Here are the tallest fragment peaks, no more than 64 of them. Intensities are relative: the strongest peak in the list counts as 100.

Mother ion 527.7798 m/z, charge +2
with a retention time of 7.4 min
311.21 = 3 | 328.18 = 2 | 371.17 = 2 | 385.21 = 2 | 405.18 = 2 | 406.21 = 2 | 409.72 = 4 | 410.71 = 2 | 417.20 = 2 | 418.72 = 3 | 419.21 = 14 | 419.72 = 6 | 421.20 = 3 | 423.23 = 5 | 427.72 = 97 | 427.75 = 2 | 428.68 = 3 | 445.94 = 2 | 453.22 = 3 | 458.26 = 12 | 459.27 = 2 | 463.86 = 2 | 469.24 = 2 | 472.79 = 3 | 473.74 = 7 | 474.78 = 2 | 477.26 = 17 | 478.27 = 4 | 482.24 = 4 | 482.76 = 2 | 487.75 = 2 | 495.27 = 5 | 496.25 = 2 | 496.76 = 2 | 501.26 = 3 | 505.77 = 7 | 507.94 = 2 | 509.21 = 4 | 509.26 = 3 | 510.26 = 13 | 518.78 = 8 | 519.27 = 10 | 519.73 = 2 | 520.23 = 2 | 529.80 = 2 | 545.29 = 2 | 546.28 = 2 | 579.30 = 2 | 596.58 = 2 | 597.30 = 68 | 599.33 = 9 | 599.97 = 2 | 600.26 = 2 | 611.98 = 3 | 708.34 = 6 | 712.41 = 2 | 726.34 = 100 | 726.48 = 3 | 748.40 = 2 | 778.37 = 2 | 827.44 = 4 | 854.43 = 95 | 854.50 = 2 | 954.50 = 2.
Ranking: {"TVKESSTFR": "99%"}
Mass error: -0.4 ppm
Bonds covered: 6 of 8
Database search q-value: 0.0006
Protein match: Fatty acid-binding protein, intestinal (FABP2, Q56JX9)
Residues: 49-57
Termini: one end was not made by the enzyme
Order not shown by the fragments: T7-R9
Marked peaks: 311.21 is b3-H2O | 406.21 is y3-NH3 | 418.72 is y7-H2O++ | 419.21 is y7-NH3++ | 423.23 is y3 | 427.72 is y7++ | 458.26 is b4 | 477.26 is y8++ | 510.26 is y4 | 518.78 is p-H2O++ | 519.27 is p-NH3++ | 545.29 is b5 | 597.30 is y5 | 708.34 is y6-H2O | 726.34 is y6 | 854.43 is y7

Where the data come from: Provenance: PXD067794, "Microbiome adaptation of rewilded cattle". Source species: Bos taurus. Conditions of this sample: material: feces; setting: rewilded free-ranging herd, forest and coastal foraging; extract: microbial cell protein, in-gel tryptic digest. Proteins were digested with trypsin. Instrument of acquisition: timsTOF Pro.